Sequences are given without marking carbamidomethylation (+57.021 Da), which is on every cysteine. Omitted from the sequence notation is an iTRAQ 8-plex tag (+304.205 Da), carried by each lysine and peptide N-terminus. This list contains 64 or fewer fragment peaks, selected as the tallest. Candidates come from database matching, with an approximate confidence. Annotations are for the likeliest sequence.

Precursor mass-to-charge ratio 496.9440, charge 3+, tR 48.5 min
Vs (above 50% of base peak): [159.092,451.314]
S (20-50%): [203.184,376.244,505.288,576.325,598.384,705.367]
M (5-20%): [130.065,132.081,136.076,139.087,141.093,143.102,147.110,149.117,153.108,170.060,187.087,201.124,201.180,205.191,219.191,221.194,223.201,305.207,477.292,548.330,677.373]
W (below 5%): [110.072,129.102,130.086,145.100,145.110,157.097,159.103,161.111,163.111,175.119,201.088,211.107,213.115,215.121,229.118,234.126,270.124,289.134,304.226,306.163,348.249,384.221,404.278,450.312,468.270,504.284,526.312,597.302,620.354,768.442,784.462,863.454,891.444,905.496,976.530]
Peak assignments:
ion	m/z
Imm-W	159.092
a1	348.249
b1	376.244
y3-NH3^2+	384.221
y1	451.314
a2	477.292
b2	505.288
a3	548.330
b3	576.325
y2	598.384
a4	677.373
b4	705.367
y3	784.462
a5	863.454
b5	891.444
Peptide candidates:
* AEAEWFK | 99%
Monoisotopic mass: 1487.8234 Da; Precursor mass error: -8.9 ppm; Matched intensity: 55%; Bond coverage: 6 of 6; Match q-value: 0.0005; Precursor neutral mass: 1487.810 Da

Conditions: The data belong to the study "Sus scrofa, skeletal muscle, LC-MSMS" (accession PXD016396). Taxon: Sus scrofa domesticus. The sample: run type: fraction series; strain: Duroc x Landrace x Large White crossbred; material: longissimus dorsi skeletal muscle; multiplexed diets: control (1.31% lysine), lysine deficiency (0.83% lysine), lysine rescue, pooled reference; fraction: 10. Enzyme used for proteolysis: trypsin. MS instrument: Orbitrap Fusion | fragmentation: HCD.